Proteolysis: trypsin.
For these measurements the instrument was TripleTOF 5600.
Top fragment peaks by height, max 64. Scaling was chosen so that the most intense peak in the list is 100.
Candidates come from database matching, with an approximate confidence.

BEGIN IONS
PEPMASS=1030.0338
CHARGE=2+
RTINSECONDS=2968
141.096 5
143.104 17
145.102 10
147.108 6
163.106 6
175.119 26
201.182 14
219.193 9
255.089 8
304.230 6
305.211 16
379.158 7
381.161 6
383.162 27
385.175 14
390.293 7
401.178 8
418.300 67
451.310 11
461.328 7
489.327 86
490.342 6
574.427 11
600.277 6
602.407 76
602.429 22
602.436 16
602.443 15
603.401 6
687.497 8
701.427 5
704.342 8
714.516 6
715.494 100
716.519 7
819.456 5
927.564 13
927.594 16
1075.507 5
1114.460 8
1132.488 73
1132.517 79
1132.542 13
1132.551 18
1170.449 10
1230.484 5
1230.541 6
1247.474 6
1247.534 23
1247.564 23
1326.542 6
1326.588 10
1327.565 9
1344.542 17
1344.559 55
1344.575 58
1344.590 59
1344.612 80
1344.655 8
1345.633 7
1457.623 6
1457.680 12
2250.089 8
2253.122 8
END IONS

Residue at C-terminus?
Residue: arginine (R).

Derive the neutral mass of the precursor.
2058.053 Da [(m/z − 1.00728) × 2].

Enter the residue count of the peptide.
The peptide is 16 residues long.

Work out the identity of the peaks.
715.494 b4, 489.327 b2, 1132.517 y10, 602.407 b3, 418.300 b1, 1344.590 y12, 175.119 y1, 1247.534 y11, 305.211 intact tag, 927.594 b6, 1457.680 y13, 574.427 a3, 1326.588 y12-18, 1327.565 y12-17, 1114.460 y10-18, 461.328 a2, 390.293 a1, 600.277 y4, 1230.484 y11-17, 1075.507 y9

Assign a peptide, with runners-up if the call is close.
  [+304.2054]-LALLPN[+0.9840]GSPSGFFYDR	near certain

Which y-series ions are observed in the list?
y1, y4, y9, y10, y11, y12 and y13.

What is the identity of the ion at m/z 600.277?
m/z 600.277 is due to y4, that is, the last 4 residues (FYDR), charge 1+.

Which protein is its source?
(+)-neomenthol dehydrogenase (Ahy_A02g009446, A0A445EH43), residues 519 to 534.